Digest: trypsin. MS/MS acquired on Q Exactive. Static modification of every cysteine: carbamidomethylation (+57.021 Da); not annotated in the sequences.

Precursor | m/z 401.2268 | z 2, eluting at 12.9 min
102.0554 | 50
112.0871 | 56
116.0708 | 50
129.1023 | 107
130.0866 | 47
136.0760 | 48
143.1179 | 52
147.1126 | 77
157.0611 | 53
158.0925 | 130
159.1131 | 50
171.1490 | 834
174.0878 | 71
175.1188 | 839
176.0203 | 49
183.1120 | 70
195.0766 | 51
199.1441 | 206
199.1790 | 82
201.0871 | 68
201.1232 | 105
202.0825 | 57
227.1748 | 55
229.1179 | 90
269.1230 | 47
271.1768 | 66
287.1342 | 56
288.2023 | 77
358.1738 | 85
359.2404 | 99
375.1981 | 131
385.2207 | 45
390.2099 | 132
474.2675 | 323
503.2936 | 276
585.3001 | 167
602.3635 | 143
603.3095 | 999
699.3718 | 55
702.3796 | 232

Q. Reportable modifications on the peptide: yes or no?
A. No, nothing to report.

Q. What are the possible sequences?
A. VVEVAER
P(correct): 99%

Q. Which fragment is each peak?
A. 603.3095 (y(5)), 175.1188 (y(1)), 171.1490 (a(2)), 474.2675 (y(4)), 702.3796 (y(6)), 199.1441 (b(2)), 585.3001 (y(5)-H2O), 375.1981 (y(3)), 158.0925 (y(1)-NH3), 201.1232 (int VE-CO), 229.1179 (int VE), 358.1738 (y(3)-NH3), 201.0871 (int AE), 112.0871 (immonium R-NH3), 287.1342 (y(2)-NH3), 102.0554 (immonium E)